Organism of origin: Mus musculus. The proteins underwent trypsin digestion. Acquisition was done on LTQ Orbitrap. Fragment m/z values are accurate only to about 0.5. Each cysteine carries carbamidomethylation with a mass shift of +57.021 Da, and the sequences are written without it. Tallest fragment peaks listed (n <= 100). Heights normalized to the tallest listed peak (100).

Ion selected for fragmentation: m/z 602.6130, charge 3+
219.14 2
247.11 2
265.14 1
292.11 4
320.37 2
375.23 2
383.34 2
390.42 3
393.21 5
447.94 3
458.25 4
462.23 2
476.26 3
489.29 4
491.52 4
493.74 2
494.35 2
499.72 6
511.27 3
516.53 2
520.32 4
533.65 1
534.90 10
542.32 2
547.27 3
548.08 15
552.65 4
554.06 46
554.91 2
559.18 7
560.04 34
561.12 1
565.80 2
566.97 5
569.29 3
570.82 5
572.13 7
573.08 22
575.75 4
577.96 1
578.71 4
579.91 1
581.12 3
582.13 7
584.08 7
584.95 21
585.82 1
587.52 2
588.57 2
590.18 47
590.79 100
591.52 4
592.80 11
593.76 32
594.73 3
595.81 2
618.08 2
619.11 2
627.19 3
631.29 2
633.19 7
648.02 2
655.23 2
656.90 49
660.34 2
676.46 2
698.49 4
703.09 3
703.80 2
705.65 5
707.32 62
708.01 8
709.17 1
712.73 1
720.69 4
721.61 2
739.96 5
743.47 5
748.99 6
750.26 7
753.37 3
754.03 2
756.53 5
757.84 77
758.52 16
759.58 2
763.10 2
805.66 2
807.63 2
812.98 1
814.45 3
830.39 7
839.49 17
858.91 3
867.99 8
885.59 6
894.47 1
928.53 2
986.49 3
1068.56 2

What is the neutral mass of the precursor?
Result 1804.817 Da; calc: (m/z − 1.00728) × 3.

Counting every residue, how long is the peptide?
Number of residues: 17.

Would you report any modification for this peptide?
Yes, it carries a heavy SILAC label on R17.

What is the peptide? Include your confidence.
{"AGYTTDESSSSSLHTTR[Label:13C(6)]": 0.99}

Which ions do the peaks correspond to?
- b3, 292.11
- y3, 383.34
- b4, 393.21
- y4, 520.32
- y10^2 or b11-H2O^2, 534.90
- y15^3, 560.04
- y16-H2O^3, 573.08
- y12^2, 656.90
- y13^2, 707.32
- y14^2, 757.84
- y15^2, 839.49
- y16^2, 867.99

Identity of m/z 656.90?
Peak at m/z 656.90, assigned y12^2: the last 12 residues (DESSSSSLHTTR), charge 2+.

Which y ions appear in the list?
y3, y4, y12, y13, y14, y15 and y16.